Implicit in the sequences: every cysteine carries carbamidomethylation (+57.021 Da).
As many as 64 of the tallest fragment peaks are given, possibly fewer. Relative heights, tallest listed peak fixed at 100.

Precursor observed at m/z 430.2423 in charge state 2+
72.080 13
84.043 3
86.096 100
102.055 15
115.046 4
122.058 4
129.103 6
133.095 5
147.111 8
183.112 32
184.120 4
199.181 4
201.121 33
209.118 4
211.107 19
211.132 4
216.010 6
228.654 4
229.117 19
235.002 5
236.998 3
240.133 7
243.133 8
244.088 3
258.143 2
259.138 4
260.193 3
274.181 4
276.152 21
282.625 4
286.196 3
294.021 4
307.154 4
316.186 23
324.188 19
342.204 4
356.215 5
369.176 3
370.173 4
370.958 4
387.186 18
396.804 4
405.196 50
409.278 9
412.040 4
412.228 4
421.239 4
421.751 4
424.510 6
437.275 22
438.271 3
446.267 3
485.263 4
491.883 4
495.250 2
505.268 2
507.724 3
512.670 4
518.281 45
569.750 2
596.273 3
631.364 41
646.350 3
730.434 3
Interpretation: EVLLEEK
Confidence: near certain
Not ruled out: none in contention
Cleavages seen: 6 of 6
Order not shown by the fragments: none
Assigned peaks:
72.080 13 Imm-V
84.043 3 Imm-E-H2O
86.096 100 Imm-L/I
102.055 15 a1
115.046 4 n/a
122.058 4 n/a
129.103 6 y1-H2O
133.095 5 n/a
147.111 8 y1
183.112 32 n/a
184.120 4 n/a
199.181 4 n/a
201.121 33 a2
209.118 4 n/a
211.107 19 b2-H2O
211.132 4 n/a
216.010 6 n/a
228.654 4 n/a
229.117 19 b2
235.002 5 n/a
236.998 3 n/a
240.133 7 n/a
243.133 8 LE internal
244.088 3 n/a
258.143 2 y2-H2O
259.138 4 n/a
260.193 3 n/a
274.181 4 n/a
276.152 21 y2
282.625 4 n/a
286.196 3 n/a
294.021 4 n/a
307.154 4 n/a
316.186 23 y5²⁺
324.188 19 b3-H2O
342.204 4 b3
356.215 5 LLE internal
369.176 3 n/a
370.173 4 n/a
370.958 4 n/a
387.186 18 y3-H2O
396.804 4 n/a
405.196 50 y3
409.278 9 n/a
412.040 4 n/a
412.228 4 n/a
421.239 4 p-H2O²⁺
421.751 4 n/a
424.510 6 n/a
437.275 22 b4-H2O
438.271 3 n/a
446.267 3 n/a
485.263 4 n/a
491.883 4 n/a
495.250 2 n/a
505.268 2 n/a
507.724 3 n/a
512.670 4 n/a
518.281 45 y4
569.750 2 n/a
596.273 3 n/a
631.364 41 y5
646.350 3 n/a
730.434 3 y6

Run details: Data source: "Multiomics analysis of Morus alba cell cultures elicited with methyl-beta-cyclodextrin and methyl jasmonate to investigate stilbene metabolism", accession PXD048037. The sample derives from Morus alba. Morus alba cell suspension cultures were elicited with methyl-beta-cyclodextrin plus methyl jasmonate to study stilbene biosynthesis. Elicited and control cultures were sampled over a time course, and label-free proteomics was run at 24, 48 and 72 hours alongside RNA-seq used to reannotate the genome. Proteins were subjected to digestion with trypsin. Instrument: 6550 iFunnel Q-TOF LC/MS (fragmentation by CID).